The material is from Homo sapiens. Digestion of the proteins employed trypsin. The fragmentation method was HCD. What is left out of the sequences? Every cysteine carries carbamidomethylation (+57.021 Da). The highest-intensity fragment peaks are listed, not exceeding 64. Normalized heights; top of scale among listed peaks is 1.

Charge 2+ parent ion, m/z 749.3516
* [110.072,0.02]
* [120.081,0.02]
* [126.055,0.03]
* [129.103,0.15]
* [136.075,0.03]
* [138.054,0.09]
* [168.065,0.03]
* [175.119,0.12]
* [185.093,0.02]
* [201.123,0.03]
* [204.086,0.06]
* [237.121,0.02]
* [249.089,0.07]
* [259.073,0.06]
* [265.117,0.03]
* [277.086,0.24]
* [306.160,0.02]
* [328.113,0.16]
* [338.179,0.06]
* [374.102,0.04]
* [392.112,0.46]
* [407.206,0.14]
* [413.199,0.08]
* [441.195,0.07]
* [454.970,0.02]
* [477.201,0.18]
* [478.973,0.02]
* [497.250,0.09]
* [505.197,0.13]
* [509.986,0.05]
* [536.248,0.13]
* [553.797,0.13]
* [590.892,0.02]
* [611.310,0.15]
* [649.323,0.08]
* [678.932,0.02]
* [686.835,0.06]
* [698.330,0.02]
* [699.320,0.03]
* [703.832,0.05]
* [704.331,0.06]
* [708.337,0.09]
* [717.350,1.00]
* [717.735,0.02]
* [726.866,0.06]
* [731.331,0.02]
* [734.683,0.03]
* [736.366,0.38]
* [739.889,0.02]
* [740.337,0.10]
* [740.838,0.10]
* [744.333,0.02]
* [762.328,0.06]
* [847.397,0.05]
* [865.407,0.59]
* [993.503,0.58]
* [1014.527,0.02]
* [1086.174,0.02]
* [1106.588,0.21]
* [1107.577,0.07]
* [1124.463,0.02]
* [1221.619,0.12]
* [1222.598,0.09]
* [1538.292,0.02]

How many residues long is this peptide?
Length: 12 residues.

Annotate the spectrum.
175.119 (y1 +R), 306.160 (y2 +M), 407.206 (y3 +T), 536.248 (y4 +E), 736.366 (y6 +SI), 865.407 (y7 +E), 993.503 (y8 +K), 497.250 (y8^2), 1106.588 (y9 +I), 553.797 (y9^2), 1221.619 (y10 +D), 611.310 (y10^2), 277.086 (b2 +M(+15.99)E), 392.112 (b3 +D), 505.197 (b4 +I), 762.328 (b6 +KE), 847.397 (y7-H2O), 259.073 (b2-H2O), 328.113 (b3-CH4SO), 374.102 (b3-H2O), 441.195 (b4-CH4SO), 698.330 (b6-CH4SO), 249.089 (a2), 477.201 (a4), 717.350 (precursor-CH4SO^2), 740.337 (precursor-H2O^2), 740.838 (precursor-NH3^2), 201.123 (internal SI)

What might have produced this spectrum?
- M(+15.99)EDIKESIETMR (confidence 99%)

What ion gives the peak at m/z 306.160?
The annotation at m/z 306.160 is y2, which stands for the last 2 residues (MR), charge 1+.

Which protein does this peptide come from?
Transmembrane emp24 domain-containing protein 1 (TMED1, Q13445), residues 151 to 162.

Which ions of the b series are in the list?
b2, b3, b4 and b6.

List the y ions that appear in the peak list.
y1, y2, y3, y4, y6, y7, y8, y9 and y10.